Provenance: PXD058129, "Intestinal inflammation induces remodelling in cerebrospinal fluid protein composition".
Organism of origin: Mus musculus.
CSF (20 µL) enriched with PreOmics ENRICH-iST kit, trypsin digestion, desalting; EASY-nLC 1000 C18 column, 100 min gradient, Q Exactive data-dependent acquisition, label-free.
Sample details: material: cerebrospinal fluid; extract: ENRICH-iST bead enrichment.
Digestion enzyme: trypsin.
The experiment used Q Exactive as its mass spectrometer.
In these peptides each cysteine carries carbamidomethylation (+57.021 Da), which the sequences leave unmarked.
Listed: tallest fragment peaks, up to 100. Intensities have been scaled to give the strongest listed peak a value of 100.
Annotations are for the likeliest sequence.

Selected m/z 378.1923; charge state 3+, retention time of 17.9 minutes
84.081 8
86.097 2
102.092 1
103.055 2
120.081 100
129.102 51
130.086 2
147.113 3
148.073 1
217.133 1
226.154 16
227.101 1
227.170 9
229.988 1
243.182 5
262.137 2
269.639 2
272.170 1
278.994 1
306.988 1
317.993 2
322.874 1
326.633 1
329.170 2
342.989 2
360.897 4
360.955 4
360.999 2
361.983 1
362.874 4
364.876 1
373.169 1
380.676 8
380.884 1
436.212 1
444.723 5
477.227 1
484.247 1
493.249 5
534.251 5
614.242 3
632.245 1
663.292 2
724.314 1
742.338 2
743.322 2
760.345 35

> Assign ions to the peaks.
84.081 immonium K-NH3, 120.081 immonium F, 129.102 y1-H2O, 130.086 y1-NH3, 147.113 y1, 217.133 a2, 226.154 int PK, 227.101 int PE, 262.137 y2, 329.170 y9+++, 373.169 y3-NH3, 380.676 y7++, 444.723 y8++, 477.227 y4, 484.247 y9-H2O++, 493.249 y9++, 534.251 y5, 614.242 int PEGSQD, 663.292 y6, 742.338 y7-H2O, 743.322 y7-NH3, 760.345 y7

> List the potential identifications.
FPKPEGSQDK (almost certain, 99%)